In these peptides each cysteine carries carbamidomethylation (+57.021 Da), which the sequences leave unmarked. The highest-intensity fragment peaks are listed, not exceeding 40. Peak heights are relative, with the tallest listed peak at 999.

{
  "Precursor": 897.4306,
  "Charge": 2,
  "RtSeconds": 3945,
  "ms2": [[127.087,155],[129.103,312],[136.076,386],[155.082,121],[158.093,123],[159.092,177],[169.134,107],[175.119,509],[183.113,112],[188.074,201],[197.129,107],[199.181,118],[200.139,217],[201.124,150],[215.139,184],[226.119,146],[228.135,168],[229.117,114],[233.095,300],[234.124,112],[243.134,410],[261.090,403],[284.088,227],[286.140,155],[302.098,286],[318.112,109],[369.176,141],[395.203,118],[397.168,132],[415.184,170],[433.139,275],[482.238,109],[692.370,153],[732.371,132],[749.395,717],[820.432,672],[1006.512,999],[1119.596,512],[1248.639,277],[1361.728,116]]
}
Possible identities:
* MEGDLEIWAGPLSGYR (99%)
Modifications: none; Calculated monoisotopic mass: 1792.8454 Da; Matched intensity: 84%; Backbone bonds with an ion: 12 of 15; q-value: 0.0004; Observed mass: 1792.847 Da; Residues the ladder does not order: M1-E2, P11-L12, G14-Y15
Assignments: 175.12: y1; 395.20: y3; 482.24: y4; 692.37: y6; 749.40: y7; 820.43: y8; 1006.51: y9; 1119.60: y10; 1248.64: y11; 1361.73: y12; 261.09: b2; 318.11: b3; 433.14: b4; 158.09: y1-NH3; 732.37: y7-NH3; 233.10: a2; 127.09: GP-CO internal; 155.08: GP internal; 183.11: LS-H2O internal; 201.12: LS internal; 215.14: LE-CO internal; 226.12: AGP internal; 229.12: DL internal; 243.13: LE internal; 284.09: EGD-H2O internal; 286.14: GDL internal; 302.10: EGD internal; 415.18: EGDL internal; 136.08: immonium Y; 159.09: immonium W

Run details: Digestion: trypsin. MS2 fragmentation method: HCD.